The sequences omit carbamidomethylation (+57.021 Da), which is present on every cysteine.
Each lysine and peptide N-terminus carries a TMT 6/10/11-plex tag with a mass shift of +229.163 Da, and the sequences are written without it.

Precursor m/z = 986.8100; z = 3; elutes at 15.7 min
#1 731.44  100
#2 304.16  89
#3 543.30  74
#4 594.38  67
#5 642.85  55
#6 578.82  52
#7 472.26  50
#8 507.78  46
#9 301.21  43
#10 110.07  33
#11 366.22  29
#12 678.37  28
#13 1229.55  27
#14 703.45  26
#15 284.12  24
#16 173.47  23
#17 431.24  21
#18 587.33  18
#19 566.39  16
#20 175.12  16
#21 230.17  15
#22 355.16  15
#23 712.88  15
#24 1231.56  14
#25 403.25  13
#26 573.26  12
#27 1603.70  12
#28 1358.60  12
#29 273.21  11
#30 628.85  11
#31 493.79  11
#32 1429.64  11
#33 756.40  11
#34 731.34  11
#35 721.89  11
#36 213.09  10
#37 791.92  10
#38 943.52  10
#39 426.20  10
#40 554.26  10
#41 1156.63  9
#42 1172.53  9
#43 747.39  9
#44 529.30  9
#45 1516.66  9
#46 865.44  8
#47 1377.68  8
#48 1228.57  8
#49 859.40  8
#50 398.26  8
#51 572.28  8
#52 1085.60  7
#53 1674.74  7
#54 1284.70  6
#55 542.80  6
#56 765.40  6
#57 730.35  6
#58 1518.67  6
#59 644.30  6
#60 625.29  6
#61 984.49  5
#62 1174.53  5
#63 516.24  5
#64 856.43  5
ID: APPVHPDAAAQASSAEGGQGAQSAGPN(deam)ER, very high, 99%
Mods: deamidation on N27
Calculated monoisotopic mass: 2957.4066 Da
Error: +0.5 ppm
Explained intensity: 87%
Bonds covered: 22 of 28
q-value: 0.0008
Protein: Uncharacterized protein (CTHT_0006400, G0RYE4)
Location: 246-274
Neutral mass: 2957.408 Da
Annotated peaks: {"imm(H)": 110.07, "y1": 175.12, "internal PD": 213.09, "cleaved tag": 230.17, "a1": 273.21, "internal PDA": 284.12, "b1": 301.21, "y2": 304.16, "internal PDAA": 355.16, "b5^2+": 366.22, "b2": 398.26, "internal PDAAA": 426.20, "internal PPVH": 431.24, "b7^2+": 472.26, "b8^2+": 507.78, "y4": 516.24, "b9^2+": 543.30, "internal PDAAAQ": 554.26, "a4": 566.39, "y5": 573.26, "b10^2+": 578.82, "b4": 594.38, "b11^2+": 642.85, "y6": 644.30, "b12^2+": 678.37, "a5": 703.45, "b13-18^2+": 712.88, "b13^2+": 721.89, "y7": 731.34, "b5": 731.44, "b14-18^2+": 756.40, "b14^2+": 765.40, "b15-18^2+": 791.92, "b16-18^2+": 856.43, "y8": 859.40, "b16^2+": 865.44, "b7": 943.52, "b9": 1085.60, "b10": 1156.63, "y12": 1172.53, "y13": 1229.55, "b11": 1284.70, "y14": 1358.60, "y15": 1429.64, "y16": 1516.66, "y17": 1603.70, "y18": 1674.74}

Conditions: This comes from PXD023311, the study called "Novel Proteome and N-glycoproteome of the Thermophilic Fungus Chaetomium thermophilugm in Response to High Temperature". The sample was obtained from Thermochaetoides thermophila. Proteolysis: trypsin. The instrument in this experiment was Q Exactive Plus; ions were fragmented by HCD.